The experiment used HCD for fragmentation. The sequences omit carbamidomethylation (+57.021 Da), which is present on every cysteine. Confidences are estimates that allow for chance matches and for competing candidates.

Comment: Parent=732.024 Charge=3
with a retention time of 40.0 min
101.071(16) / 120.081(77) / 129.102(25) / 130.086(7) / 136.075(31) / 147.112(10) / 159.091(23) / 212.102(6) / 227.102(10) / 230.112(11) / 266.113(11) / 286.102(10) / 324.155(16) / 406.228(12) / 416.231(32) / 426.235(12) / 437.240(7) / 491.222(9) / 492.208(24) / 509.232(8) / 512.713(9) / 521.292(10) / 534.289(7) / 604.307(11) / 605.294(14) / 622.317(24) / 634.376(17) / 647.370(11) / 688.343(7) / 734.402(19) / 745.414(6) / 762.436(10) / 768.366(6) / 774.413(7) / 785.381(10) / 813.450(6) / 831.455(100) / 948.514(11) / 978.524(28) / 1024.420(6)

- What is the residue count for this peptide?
  20 amino acid residues.

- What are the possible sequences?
  * QGPPEIYSDTQFPSLQSTAK: 0.99

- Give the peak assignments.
  y1 (147.112); y4 (406.228); y5 (534.289); y6 (647.370); y7 (734.402); y8 (831.455); y8^2+ (416.231); y9 (978.524); b5 (509.232); b6 (622.317); b7 (785.381); y1-H2O (129.102); y1-NH3 (130.086); y8-H2O (813.450); b3-NH3 (266.113); b5-H2O (491.222); b5-NH3 (492.208); b6-H2O (604.307); b6-NH3 (605.294); a1 (101.071); internal TQ-H2O (212.102); internal PE (227.102); internal TQ (230.112); internal PPE (324.155); internal PSLQ (426.235); internal PPEI (437.240); imm. F (120.081); imm. Y (136.075)

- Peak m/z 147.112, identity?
  What appears at m/z 147.112 is y1, namely the last residue (K), charge 1+.

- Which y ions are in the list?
  y1, y4, y5, y6, y7, y8 and y9.

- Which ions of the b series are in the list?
  b5, b6 and b7.

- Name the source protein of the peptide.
  Protein CDV3 homolog (CDV3, Q9UKY7), residues 184 to 203.